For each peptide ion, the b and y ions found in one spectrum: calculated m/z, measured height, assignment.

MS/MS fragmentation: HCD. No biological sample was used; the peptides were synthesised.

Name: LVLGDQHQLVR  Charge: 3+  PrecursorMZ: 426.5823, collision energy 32
175.119,41 <y1>
213.160,41 <b2>
274.187,19 <y2>
326.698,31 <y5++>
382.208,53 <b7++>
387.271,32 <y3>
390.727,12 <y6++>
448.241,18 <y7++>
476.752,100 <y8++>
515.330,63 <y4>
533.294,96 <y9++>
582.828,5 <y10++>
652.389,66 <y5>
780.448,19 <y6>
891.468,3 <b8>
895.474,13 <y7>
952.496,41 <y8>

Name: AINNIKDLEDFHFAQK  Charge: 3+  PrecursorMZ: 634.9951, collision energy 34
147.113,90 <y1>
185.128,69 <b2>
275.171,24 <y2>
299.171,25 <b3>
315.672,43 <y5++>
346.208,51 <y3>
385.214,9 <b7++>
389.206,51 <y6++>
413.214,38 <b4>
446.719,12 <y7++>
493.277,100 <y4>
526.298,25 <b5>
567.783,15 <y9++>
625.296,26 <y10++>
630.336,59 <y5>
689.344,76 <y11++>
705.854,28 <b12++>
745.886,27 <y12++>
769.420,30 <b7>
777.404,44 <y6>
802.907,19 <y13++>
814.907,8 <b14++>
859.928,46 <y14++>
882.504,5 <b8>
892.431,41 <y7>
1021.474,33 <y8>
1126.574,19 <b10>
1134.558,28 <y9>
1249.585,55 <y10>
1273.642,9 <b11>
1377.680,29 <y11>

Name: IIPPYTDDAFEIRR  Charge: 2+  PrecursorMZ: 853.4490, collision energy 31
175.119,9 <y1>
227.175,3 <b2>
331.220,1 <y2>
444.304,2 <y3>
453.743,2 <y7++>
643.312,2 <y10++>
691.839,8 <y11++>
720.415,1 <y5>
740.365,100 <y12++>
791.452,7 <y6>
796.907,3 <y13++>
906.479,4 <y7>
1021.506,1 <y8>
1122.554,1 <y9>
1285.617,1 <y10>
1382.670,3 <y11>
1479.723,3 <y12>

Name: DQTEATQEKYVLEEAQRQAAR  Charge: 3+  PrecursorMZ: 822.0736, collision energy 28
175.119,11 <y1>
244.093,78 <b2>
246.156,1 <y2>
345.140,21 <b3>
400.728,8 <y7++>
445.252,2 <y4>
465.249,10 <y8++>
474.183,10 <b4>
529.771,4 <y9++>
545.220,8 <b5>
586.313,6 <y10++>
635.847,6 <y11++>
646.268,4 <b6>
717.378,20 <y12++>
781.426,28 <y13++>
800.449,3 <y7>
845.947,35 <y14++>
903.369,2 <b8>
909.977,43 <y15++>
929.491,2 <y8>
960.500,89 <y16++>
996.019,100 <y17++>
1060.540,66 <y18++>
1111.064,98 <y19++>
1145.551,2 <b20++>

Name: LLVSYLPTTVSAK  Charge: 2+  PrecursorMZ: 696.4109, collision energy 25
147.113,9 <y1>
218.150,3 <y2>
227.175,72 <b2>
305.182,6 <y3>
326.244,14 <b3>
413.276,6 <b4>
505.298,3 <y5>
576.339,9 <b5>
583.327,8 <y11++>
689.423,10 <b6>
703.398,100 <y7>
816.483,33 <y8>
979.546,27 <y9>
1066.578,67 <y10>
1165.646,42 <y11>
1174.672,3 <b11>

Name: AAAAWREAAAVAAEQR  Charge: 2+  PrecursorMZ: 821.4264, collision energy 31
143.081,33 <b2>
175.119,100 <y1>
214.119,19 <b3>
285.156,13 <b4>
303.178,91 <y2>
485.249,17 <b10++>
503.257,9 <y4>
534.783,13 <b11++>
570.301,10 <b12++>
574.294,12 <y5>
586.313,9 <y11++>
627.336,15 <b6>
673.363,9 <y6>
744.400,20 <y7>
750.389,76 <y14++>
756.379,13 <b7>
785.908,20 <y15++>
815.437,26 <y8>
886.474,28 <y9>
898.453,10 <b9>
969.490,20 <b10>
1015.517,32 <y10>
1068.558,19 <b11>
1139.596,19 <b12>
1210.633,16 <b13>
1339.675,59 <b14>
1467.734,18 <b15>
1499.771,7 <y14>

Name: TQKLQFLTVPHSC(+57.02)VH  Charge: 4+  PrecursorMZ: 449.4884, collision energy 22
156.077,18 <y1>
230.114,15 <b2>
236.150,1 <b4++>
255.145,1 <y2>
300.179,2 <b5++>
312.817,1 <y8+++>
320.137,5 <y5++>
350.511,4 <y9+++>
358.208,2 <b3>
368.663,100 <y6++>
373.713,8 <b6++>
399.534,4 <y10+++>
415.176,2 <y3>
418.198,13 <y7++>
430.255,3 <b7++>
431.915,2 <b11+++>
442.220,1 <y11+++>
468.721,45 <y8++>
471.293,4 <b4>
479.915,1 <y12+++>
480.779,2 <b8++>
502.208,21 <y4>
514.270,1 <b13+++>
522.613,82 <y13+++>
525.263,37 <y9++>
530.313,1 <b9++>
565.300,33 <y14+++>
578.840,1 <b10++>
598.798,27 <y10++>
599.351,7 <b5>
639.267,8 <y5>
662.827,5 <y11++>
719.369,7 <y12++>
736.320,53 <y6>
746.420,9 <b6>
770.901,1 <b13++>
835.388,2 <y7>
859.504,1 <b7>
936.436,5 <y8>
960.551,1 <b8>
1049.520,1 <y9>
1196.588,1 <y10>